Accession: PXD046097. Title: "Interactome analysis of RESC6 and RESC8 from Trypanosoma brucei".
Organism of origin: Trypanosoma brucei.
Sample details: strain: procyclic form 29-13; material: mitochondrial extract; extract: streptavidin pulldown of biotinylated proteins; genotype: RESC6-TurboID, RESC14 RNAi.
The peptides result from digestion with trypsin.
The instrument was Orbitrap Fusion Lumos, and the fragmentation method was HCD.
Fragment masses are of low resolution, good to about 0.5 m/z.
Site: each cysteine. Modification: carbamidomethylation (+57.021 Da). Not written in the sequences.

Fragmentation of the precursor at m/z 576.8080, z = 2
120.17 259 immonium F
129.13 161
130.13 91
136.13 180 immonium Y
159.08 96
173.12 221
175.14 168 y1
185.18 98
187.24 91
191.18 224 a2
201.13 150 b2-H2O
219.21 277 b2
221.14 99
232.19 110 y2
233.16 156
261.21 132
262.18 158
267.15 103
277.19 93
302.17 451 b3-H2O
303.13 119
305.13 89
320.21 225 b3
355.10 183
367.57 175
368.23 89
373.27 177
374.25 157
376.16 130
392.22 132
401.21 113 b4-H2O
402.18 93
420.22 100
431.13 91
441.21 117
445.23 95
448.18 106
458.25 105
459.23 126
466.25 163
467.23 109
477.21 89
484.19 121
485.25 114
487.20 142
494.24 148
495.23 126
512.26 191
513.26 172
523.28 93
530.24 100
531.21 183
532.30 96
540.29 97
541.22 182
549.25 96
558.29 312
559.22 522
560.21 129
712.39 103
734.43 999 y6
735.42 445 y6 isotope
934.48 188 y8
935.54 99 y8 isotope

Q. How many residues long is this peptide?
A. Its length is 10 residues.

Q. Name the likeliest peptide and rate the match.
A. AFTVPYIEGR
Est. probability: 99%
Competing matches: nothing close

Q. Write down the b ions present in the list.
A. b2 and b3.